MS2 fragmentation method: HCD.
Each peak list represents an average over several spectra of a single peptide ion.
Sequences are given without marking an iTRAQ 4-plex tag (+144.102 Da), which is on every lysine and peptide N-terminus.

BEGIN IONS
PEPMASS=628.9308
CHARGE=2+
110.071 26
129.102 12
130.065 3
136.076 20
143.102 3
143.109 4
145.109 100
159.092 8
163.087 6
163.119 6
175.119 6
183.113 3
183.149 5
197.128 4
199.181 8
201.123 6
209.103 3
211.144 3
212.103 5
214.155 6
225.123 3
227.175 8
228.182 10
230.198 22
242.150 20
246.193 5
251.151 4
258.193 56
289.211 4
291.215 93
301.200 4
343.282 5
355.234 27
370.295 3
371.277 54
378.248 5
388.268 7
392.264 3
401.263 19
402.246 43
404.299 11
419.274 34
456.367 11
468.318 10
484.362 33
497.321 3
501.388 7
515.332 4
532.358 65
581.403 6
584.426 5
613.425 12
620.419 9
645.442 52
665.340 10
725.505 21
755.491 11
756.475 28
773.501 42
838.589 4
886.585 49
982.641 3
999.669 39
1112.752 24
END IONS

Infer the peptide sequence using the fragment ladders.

For precursor m/z 628.9308 and charge 2+: neutral mass 1255.847 Da.

y ions in order from the C-terminus, measured from water plus a proton (19.018):
y1 291.215: +272.197 = K(+144.10)
y2 419.274: +128.059 = Q
y3 532.358: +113.084 = L/I
y4 645.442: +113.084 = L/I
y5 773.501: +128.059 = Q
y6 886.585: +113.084 = L/I
y7 999.669: +113.084 = L/I
Step from the final y ion to the whole peptide (MH+): 257.19 = L/I with the terminal +144.10

Stepping through the b ions from the N-terminus, beginning from a proton (1.007):
b1 258.193: +257.186 = L/I with the terminal +144.10
b2 371.277: +113.084 = L/I
b3 484.362: +113.085 = L/I
b5 725.505: +241.143 = possibly L/I + Q (order not shown)
b6 838.589: +113.084 = L/I
Interval from the last b ion to the full peptide (MH+ less H2O): 400.25 = possibly K(+144.10) + Q (order not shown)

The spectrum is assigned to IIIQLLQK, calculated mass 1255.847 Da. The steps do not tell L from I, so the letters chosen there are not shown by the ladders.

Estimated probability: 0.99
Fragment assignments: cleaved tag at 145.109 | internal-II-CO at 199.181 | internal-IQ-CO at 214.155 | internal-II at 227.175 | a1 at 230.198 | internal-IQ at 242.150 | b1 at 258.193 | y1 at 291.215 | a2 at 343.282 | internal-IIQ at 355.234 | b2 at 371.277 | y2-H2O at 401.263 | y2-NH3 at 402.246 | y2 at 419.274 | a3 at 456.367 | internal-IIQL at 468.318 | b3 at 484.362 | y3-NH3 at 515.332 | y3 at 532.358 | precursor-NH3 2+ at 620.419 | y4 at 645.442 | b5 at 725.505 | y5-NH3 at 756.475 | y5 at 773.501 | b6 at 838.589 | y6 at 886.585 | y7-NH3 at 982.641 | y7 at 999.669